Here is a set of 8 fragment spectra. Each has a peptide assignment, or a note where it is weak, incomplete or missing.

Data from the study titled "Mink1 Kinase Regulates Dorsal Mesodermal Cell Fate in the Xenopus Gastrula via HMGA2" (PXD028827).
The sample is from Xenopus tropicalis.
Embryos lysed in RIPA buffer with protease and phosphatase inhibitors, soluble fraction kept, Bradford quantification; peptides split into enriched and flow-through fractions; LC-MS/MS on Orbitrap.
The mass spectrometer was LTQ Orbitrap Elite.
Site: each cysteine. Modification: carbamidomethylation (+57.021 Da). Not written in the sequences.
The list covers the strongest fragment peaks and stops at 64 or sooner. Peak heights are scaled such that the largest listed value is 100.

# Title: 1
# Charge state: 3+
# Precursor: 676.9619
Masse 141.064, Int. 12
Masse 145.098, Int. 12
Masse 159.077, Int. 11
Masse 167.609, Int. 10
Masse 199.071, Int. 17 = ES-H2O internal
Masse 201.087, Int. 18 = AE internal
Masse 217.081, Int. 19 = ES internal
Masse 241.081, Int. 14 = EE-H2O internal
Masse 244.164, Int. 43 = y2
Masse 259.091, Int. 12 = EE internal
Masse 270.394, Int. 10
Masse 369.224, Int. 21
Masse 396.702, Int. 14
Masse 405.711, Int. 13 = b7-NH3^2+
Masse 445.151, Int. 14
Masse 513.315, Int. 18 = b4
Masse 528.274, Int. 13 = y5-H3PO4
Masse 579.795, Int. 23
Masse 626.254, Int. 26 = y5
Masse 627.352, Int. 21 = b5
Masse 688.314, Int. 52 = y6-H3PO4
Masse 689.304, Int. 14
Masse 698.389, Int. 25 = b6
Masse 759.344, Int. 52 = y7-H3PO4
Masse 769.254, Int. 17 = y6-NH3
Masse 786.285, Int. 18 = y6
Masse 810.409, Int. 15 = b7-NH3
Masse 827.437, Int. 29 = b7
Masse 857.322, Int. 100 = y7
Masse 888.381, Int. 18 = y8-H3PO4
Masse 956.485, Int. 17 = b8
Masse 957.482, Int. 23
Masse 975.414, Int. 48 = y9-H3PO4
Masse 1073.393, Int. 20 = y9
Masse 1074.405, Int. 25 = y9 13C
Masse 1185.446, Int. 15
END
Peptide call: RKVENAEESEACTNS(ph)PK
Match probability: 95%
Alternative assignments: RKVENAEESEACT(ph)NSPK, probability 5%

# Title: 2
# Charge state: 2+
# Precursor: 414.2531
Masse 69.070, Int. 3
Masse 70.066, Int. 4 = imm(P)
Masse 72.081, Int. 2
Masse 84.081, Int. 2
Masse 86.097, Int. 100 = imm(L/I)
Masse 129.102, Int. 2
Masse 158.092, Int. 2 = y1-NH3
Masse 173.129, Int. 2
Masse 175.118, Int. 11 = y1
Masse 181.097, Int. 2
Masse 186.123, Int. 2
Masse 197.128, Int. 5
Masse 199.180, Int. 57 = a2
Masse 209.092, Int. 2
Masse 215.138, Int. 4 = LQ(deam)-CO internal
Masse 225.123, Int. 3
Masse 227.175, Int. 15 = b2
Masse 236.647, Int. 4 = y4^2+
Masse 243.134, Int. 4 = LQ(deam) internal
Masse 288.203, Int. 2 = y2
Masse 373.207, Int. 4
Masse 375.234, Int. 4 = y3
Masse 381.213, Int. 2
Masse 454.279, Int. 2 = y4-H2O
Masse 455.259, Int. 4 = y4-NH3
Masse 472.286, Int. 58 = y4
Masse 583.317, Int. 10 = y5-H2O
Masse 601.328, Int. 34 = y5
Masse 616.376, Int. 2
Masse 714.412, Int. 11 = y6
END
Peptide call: LLQ(deam)PSLR
Match probability: 99%

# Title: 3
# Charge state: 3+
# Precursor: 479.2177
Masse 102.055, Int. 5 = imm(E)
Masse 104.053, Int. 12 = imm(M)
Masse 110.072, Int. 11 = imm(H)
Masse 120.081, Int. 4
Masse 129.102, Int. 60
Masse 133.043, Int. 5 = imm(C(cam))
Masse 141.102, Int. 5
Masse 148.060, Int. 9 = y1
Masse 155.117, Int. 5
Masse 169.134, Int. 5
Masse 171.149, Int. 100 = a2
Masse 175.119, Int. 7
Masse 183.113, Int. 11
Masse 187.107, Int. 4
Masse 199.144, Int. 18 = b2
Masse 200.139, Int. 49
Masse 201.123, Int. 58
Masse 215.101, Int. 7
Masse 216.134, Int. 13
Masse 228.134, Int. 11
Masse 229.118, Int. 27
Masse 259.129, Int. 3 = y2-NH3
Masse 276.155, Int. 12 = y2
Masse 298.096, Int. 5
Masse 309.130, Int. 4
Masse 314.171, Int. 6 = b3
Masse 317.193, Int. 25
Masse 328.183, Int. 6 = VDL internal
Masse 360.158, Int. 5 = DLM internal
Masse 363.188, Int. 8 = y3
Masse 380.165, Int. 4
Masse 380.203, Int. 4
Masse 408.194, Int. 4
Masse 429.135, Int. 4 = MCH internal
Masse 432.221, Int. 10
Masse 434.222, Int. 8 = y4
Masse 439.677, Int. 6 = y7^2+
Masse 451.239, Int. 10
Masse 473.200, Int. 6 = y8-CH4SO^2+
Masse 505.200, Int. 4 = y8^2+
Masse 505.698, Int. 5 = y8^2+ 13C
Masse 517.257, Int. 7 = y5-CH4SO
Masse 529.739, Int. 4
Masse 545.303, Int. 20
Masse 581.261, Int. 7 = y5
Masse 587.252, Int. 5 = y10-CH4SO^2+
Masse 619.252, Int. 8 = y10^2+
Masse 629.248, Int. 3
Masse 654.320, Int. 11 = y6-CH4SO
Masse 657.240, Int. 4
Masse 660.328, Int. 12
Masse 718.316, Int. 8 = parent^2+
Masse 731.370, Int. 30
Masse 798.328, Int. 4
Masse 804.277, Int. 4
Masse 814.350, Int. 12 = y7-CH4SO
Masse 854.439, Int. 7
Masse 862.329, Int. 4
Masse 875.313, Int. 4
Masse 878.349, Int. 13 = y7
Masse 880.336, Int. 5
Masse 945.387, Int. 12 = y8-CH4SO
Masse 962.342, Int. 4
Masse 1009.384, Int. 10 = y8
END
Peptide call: VVDLMCHM(ox)ASKE
Match probability: 99%

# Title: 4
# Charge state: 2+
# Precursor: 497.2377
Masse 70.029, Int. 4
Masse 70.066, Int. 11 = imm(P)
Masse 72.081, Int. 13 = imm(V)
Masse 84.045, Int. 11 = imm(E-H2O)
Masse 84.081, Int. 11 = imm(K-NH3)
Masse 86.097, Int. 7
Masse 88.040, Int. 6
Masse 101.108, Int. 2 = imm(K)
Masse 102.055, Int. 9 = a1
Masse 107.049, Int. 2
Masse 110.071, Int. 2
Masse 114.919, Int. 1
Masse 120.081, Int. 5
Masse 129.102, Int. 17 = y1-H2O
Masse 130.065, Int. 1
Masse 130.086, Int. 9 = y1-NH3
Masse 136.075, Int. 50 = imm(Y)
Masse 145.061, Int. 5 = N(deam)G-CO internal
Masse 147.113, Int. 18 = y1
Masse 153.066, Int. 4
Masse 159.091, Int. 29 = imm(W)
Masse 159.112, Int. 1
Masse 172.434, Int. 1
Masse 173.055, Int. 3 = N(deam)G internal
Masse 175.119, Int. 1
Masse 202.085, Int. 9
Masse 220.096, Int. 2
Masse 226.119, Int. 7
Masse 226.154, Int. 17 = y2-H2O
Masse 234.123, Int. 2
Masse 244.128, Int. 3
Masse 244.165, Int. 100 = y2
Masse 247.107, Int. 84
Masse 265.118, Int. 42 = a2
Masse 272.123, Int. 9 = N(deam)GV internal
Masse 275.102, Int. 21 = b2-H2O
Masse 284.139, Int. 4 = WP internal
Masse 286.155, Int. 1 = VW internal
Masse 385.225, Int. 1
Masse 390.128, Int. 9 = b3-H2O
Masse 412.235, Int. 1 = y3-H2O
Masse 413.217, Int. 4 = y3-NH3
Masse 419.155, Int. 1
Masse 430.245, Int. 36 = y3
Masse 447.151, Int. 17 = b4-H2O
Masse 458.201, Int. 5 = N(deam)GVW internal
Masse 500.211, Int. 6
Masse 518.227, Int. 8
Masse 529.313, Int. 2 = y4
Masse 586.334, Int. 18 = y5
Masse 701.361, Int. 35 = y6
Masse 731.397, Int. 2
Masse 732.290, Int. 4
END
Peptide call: EYN(deam)GVWPK
Match probability: 99%

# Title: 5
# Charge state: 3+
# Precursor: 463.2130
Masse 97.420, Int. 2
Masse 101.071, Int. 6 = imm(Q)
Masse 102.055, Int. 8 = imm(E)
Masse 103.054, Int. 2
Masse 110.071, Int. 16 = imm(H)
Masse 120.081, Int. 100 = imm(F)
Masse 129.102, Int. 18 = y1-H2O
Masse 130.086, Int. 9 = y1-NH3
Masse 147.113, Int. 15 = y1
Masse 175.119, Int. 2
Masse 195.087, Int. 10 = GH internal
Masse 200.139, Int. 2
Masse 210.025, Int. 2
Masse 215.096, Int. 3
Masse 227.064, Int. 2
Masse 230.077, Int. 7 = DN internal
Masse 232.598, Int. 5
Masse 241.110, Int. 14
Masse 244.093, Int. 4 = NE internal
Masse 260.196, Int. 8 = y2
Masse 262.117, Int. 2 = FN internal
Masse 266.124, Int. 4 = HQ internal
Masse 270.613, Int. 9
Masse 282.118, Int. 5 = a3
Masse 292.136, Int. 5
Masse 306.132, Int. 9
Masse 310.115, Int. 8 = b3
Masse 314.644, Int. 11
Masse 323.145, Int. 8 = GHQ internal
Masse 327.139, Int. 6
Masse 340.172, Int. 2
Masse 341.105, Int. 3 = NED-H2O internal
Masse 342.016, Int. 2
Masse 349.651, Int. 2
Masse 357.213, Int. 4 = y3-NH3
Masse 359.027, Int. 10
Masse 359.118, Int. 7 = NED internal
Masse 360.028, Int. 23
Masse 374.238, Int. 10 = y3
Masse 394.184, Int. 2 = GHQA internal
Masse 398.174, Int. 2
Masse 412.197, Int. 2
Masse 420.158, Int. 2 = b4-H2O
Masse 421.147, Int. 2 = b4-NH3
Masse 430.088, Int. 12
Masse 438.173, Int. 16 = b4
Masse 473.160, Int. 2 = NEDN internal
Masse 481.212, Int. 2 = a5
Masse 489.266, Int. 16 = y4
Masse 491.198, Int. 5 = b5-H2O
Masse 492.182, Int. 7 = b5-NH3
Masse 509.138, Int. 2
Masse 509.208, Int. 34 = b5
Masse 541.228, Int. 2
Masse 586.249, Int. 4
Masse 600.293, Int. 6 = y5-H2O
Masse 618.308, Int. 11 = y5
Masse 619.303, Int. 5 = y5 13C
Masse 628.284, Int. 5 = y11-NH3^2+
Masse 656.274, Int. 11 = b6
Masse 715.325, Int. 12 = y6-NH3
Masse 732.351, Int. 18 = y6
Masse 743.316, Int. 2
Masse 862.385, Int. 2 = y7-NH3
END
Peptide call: N(deam)GHQAFNEDNLK
Match probability: 98%

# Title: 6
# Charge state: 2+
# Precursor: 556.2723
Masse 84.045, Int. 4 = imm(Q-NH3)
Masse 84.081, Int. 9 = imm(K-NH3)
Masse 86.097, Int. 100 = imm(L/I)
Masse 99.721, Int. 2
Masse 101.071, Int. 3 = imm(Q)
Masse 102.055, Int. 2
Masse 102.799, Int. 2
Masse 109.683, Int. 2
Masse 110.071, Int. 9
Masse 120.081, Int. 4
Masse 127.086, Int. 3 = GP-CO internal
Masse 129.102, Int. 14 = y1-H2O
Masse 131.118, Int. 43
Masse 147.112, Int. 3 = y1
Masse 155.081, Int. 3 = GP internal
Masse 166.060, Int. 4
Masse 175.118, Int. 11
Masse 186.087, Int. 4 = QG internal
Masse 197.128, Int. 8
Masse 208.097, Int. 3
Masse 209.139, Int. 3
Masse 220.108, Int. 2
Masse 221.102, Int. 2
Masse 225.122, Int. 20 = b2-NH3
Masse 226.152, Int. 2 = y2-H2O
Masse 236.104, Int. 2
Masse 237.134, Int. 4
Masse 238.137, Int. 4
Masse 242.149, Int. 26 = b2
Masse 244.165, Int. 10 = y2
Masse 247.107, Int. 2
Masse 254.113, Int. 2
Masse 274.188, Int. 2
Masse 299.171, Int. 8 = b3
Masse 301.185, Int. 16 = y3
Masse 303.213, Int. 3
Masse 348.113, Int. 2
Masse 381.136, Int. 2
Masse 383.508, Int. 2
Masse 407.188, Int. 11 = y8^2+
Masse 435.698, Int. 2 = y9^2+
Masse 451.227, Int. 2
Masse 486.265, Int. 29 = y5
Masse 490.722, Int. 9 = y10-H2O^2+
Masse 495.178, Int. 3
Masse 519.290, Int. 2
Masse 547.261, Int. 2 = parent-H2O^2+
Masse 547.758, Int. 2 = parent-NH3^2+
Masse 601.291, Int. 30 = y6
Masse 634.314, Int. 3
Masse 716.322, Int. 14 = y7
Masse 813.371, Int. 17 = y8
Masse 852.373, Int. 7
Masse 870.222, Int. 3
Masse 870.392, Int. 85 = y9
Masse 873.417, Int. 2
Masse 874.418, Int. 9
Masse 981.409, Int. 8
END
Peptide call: LQGPDN(deam)GQGPK
Match probability: 99%

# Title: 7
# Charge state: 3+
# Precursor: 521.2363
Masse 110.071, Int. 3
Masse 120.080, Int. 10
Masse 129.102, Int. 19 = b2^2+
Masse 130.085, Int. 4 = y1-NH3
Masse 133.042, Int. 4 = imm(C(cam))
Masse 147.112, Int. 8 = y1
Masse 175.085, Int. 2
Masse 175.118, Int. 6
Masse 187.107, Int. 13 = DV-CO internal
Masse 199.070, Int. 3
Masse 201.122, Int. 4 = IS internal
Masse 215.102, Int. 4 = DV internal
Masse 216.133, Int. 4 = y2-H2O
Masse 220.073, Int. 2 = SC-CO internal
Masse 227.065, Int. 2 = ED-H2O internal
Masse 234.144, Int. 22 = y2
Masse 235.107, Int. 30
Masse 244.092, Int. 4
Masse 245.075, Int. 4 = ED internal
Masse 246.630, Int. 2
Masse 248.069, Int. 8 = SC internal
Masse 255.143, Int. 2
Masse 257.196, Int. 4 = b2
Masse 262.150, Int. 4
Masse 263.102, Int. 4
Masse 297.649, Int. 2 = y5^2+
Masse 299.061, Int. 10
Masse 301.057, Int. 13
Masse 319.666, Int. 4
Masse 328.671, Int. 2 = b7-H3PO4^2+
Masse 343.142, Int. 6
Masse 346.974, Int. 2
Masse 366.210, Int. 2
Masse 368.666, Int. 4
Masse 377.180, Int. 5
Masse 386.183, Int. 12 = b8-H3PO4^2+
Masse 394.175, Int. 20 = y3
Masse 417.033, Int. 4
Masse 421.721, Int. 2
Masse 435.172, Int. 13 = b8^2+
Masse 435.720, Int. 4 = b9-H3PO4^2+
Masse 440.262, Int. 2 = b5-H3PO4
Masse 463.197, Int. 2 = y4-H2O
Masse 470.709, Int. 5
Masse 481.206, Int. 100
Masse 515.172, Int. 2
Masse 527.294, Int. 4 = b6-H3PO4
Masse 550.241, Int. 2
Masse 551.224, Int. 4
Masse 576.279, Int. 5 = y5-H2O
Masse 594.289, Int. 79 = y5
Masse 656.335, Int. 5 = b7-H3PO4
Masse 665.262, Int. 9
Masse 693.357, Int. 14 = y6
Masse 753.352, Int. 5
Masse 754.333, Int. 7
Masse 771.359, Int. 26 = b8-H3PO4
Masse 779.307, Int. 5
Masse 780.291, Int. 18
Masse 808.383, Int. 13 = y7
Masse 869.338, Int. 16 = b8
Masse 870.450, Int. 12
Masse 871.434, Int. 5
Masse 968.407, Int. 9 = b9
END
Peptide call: KKGS(ph)GSEDVISCSK
Match probability: 65%
Alternative assignments: KKGSGS(ph)EDVISCSK, probability 30%

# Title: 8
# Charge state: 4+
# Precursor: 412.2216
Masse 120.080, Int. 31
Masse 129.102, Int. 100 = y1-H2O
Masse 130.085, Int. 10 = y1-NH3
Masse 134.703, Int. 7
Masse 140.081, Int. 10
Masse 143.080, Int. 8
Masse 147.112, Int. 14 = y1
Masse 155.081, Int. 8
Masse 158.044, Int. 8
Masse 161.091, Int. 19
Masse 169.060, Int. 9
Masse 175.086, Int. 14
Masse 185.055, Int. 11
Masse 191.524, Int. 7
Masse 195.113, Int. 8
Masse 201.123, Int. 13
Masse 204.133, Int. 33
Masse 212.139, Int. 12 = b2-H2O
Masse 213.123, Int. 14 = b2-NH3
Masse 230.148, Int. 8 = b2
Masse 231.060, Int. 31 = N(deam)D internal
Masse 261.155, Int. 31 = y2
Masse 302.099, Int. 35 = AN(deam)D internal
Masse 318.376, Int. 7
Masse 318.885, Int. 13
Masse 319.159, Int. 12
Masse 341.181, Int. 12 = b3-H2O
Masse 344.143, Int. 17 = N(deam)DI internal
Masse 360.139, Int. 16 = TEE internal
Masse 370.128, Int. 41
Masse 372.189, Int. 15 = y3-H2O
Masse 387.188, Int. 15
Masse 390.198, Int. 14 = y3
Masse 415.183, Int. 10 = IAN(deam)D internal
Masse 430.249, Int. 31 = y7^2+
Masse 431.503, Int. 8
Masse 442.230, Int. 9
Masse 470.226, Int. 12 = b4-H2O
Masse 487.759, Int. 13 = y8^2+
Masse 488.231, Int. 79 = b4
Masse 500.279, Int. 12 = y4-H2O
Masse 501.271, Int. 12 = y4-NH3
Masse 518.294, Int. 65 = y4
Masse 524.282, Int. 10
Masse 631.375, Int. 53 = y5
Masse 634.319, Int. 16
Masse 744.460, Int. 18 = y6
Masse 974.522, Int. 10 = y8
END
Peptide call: KTEEIAN(deam)DIIKENK
Match probability: 99%